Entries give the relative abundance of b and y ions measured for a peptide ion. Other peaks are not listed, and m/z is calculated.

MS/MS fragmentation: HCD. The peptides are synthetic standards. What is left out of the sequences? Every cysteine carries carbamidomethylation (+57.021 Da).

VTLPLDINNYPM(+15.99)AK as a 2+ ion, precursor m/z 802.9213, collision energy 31
[147.113]=30 y1
[201.123]=140 b2
[218.150]=40 y2
[365.185]=20 y3
[411.260]=80 b4
[462.238]=400 y4
[625.301]=90 y5
[639.371]=20 b6
[646.321]=999 y11²⁺
[702.863]=240 y12²⁺
[739.344]=80 y6
[853.387]=230 y7
[966.471]=110 y8
[1081.498]=270 y9
[1194.582]=90 y10
[1291.635]=380 y11
[1404.719]=20 y12

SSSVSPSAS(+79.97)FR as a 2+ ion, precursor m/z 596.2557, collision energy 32
[175.071]=400 b2
[175.119]=509 y1
[262.103]=300 b3
[322.187]=470 y2
[361.172]=100 b4
[372.657]=440 y6²⁺
[416.173]=200 y7²⁺
[448.204]=150 b5
[489.186]=70 y3
[744.308]=999 y6
[831.340]=639 y7
[930.408]=130 y8
[1017.440]=100 y9

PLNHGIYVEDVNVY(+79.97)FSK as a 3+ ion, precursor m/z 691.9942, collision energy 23
[147.113]=40 y1
[234.145]=40 y2
[316.679]=30 b6²⁺
[381.213]=60 y3
[398.211]=260 b7²⁺
[419.181]=70 y6²⁺
[447.745]=170 b8²⁺
[468.715]=110 y7²⁺
[512.267]=300 b9²⁺
[569.780]=999 b10²⁺
[619.314]=220 b11²⁺
[624.243]=460 y4
[632.352]=150 b6
[676.336]=250 b12²⁺
[723.311]=280 y5
[725.870]=50 b13²⁺
[795.415]=290 b7
[837.354]=739 y6
[894.483]=170 b8
[936.423]=180 y7
[1023.526]=70 b9
[1051.450]=230 y8
[1138.553]=280 b10
[1180.492]=120 y9

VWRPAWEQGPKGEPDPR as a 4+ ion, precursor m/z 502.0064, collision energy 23
[175.119]=20 y1
[242.629]=20 y4²⁺
[272.172]=999 y2
[286.155]=30 b2
[398.716]=40 b6²⁺
[442.256]=30 b3
[463.238]=90 b7²⁺
[476.746]=30 y9²⁺
[484.251]=30 y4
[507.925]=30 b13³⁺
[527.267]=70 b8²⁺
[540.775]=40 y10²⁺
[555.778]=40 b9²⁺
[573.957]=70 y15³⁺
[578.618]=140 b15³⁺
[605.297]=30 y11²⁺
[610.346]=50 b5
[635.983]=150 y16³⁺
[696.862]=20 b12²⁺
[698.336]=10 y12²⁺
[761.383]=330 b13²⁺
[796.425]=50 b6
[925.468]=30 b7

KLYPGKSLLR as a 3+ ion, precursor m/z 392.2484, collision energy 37
[175.119]=425 y1
[242.186]=21 b2
[288.203]=255 y2
[308.711]=21 y5²⁺
[337.221]=32 y6²⁺
[385.748]=510 y7²⁺
[401.287]=255 y3
[405.250]=96 b3
[467.279]=43 y8²⁺
[488.319]=999 y4
[559.324]=32 b5
[616.414]=181 y5
[673.436]=680 y6
[770.488]=542 y7

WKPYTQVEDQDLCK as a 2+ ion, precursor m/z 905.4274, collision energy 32
[147.113]=101 y1
[307.143]=434 y2
[315.182]=313 b2
[420.228]=222 y3
[535.254]=141 y4
[618.282]=20 y10²⁺
[663.313]=293 y5
[676.345]=20 b5
[695.817]=20 b11²⁺
[748.340]=353 y12²⁺
[778.340]=282 y6
[812.388]=131 y13²⁺
[907.383]=394 y7
[1006.451]=282 y8
[1134.510]=121 y9
[1147.542]=20 b9
[1235.557]=363 y10
[1390.627]=30 b11
[1398.621]=121 y11
[1495.673]=999 y12

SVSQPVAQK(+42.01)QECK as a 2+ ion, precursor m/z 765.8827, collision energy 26
[147.113]=20 y1
[187.108]=300 b2
[274.140]=50 b3
[307.143]=50 y2
[402.198]=90 b4
[436.186]=40 y3
[467.227]=10 y7²⁺
[499.251]=10 b5
[564.245]=60 y4
[565.287]=569 y9²⁺
[598.320]=30 b6
[629.316]=40 y10²⁺
[669.357]=20 b7
[672.832]=110 y11²⁺
[734.350]=90 y5
[862.409]=100 y6
[933.446]=230 y7
[967.521]=10 b9
[1032.514]=60 y8
[1129.567]=999 y9
[1257.626]=20 y10
[1344.658]=50 y11

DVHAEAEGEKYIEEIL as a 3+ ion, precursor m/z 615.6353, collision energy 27
[132.102]=589 y1
[215.103]=20 b2
[245.186]=170 y2
[352.162]=110 b3
[374.229]=10 y3
[423.199]=70 b4
[503.271]=20 y4
[533.744]=30 b10²⁺
[552.241]=90 b5
[616.355]=390 y5
[623.278]=100 b6
[671.817]=180 b12²⁺
[736.339]=290 b13²⁺
[752.321]=130 b7
[800.860]=999 b14²⁺
[809.342]=20 b8
[857.402]=130 b15²⁺
[938.385]=170 b9
[1066.480]=30 b10
[1229.543]=20 b11

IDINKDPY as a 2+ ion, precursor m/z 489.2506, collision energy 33
[182.081]=120 y1
[229.118]=839 b2
[279.134]=999 y2
[342.202]=40 b3
[350.187]=30 b6²⁺
[375.195]=30 y6²⁺
[394.161]=280 y3
[398.714]=10 b7²⁺
[456.245]=40 b4
[522.256]=290 y4
[584.340]=30 b5
[636.299]=360 y5
[699.367]=320 b6
[749.383]=230 y6
[796.420]=20 b7
[864.410]=290 y7

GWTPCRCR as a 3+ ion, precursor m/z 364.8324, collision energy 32
[175.119]=294 y1
[244.108]=305 b2
[246.129]=32 y3²⁺
[326.144]=116 y4²⁺
[335.150]=126 y2
[345.156]=42 b3
[374.671]=999 y5²⁺
[425.195]=799 y6²⁺
[491.251]=32 y3
[518.234]=32 y7²⁺
[748.334]=21 y5